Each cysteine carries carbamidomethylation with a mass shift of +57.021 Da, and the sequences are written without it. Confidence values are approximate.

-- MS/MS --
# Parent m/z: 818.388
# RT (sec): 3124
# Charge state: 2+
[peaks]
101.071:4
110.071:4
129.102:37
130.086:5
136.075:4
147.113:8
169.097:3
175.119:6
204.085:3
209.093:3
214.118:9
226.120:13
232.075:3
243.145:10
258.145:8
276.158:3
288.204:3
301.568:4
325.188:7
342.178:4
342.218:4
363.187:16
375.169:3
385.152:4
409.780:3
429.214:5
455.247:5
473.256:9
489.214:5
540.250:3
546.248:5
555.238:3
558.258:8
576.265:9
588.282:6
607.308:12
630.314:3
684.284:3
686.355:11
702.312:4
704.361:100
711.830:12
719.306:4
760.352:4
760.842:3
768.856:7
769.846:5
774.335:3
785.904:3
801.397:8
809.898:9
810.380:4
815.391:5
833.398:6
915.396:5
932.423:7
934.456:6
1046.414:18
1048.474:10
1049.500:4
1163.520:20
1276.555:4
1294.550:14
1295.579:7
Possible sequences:
1. VNKMDNTEPPFSEK, confident, 99%
Modified residues: none
Theoretical neutral mass: 1634.7610 Da
Stretches of unproven order: P10-F11
Fragment ions:
mz,ion
129.102,y1-H2O
130.086,y1-NH3
147.113,y1
214.118,b2
243.145,internal NK
258.145,y2-H2O
276.158,y2
325.188,b3-NH3
342.178,internal PPF
342.218,b3
363.187,y3
375.169,internal KMD
429.214,internal PPFS
455.247,b4-H2O
473.256,b4
489.214,internal NKMD
558.258,internal PPFSE
588.282,b5
607.308,y5
686.355,y6-H2O
702.312,b6
704.361,y6
711.830,y12++
760.352,y13-NH3++
768.856,y13++
815.391,y7-H2O
833.398,y7
915.396,b8-NH3
932.423,b8
934.456,y8
1048.474,y9
1163.520,y10
1276.555,y11-H2O
1294.550,y11

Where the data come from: The material is from Dreissena rostriformis bugensis. Experimental condition: material: digestive gland. The sample was digested using trypsin. Acquisition was done on Q Exactive HF-X.